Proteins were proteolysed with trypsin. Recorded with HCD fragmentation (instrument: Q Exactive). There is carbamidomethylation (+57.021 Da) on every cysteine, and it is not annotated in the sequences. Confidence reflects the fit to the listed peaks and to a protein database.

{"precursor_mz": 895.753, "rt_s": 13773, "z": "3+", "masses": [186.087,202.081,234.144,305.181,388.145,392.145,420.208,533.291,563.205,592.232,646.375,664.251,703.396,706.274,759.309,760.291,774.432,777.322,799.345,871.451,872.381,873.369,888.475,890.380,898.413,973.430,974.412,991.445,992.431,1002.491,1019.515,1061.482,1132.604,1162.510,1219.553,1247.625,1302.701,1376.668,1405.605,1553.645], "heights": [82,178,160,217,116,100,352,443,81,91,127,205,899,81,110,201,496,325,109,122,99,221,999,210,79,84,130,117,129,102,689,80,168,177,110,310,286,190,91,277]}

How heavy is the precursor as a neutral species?
The value is 2684.237 Da, the product of (m/z − 1.00728) and 3.

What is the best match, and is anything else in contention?
* NSGEGFNALTGNFEDLMNAGILDASK [confident, 99%]

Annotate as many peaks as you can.
* 186.087 = int NA
* 202.081 = b2
* 234.144 = y2
* 305.181 = y3
* 388.145 = b4
* 392.145 = int FED
* 420.208 = y4
* 533.291 = y5
* 592.232 = b6
* 646.375 = y6
* 703.396 = y7
* 706.274 = b7
* 759.309 = b8-H2O
* 760.291 = b8-NH3
* 774.432 = y8
* 871.451 = y9-NH3
* 872.381 = b9-H2O
* 873.369 = b9-NH3
* 888.475 = y9
* 973.430 = b10-H2O
* 974.412 = b10-NH3
* 991.445 = b10
* 1002.491 = y10-NH3
* 1019.515 = y10
* 1132.604 = y11
* 1162.510 = b12
* 1247.625 = y12
* 1376.668 = y13
* 1553.645 = b15

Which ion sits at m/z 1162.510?
At m/z 1162.510: b12, corresponding to the first 12 residues (NSGEGFNALTGN), charge 1+.

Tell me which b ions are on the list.
b2, b4, b6, b7, b10, b12 and b15.

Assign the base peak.
m/z 888.475 corresponds to y9, i.e. the last 9 residues (NAGILDASK), charge 1+.

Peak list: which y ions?
y2, y3, y4, y5, y6, y7, y8, y9, y10, y11, y12 and y13.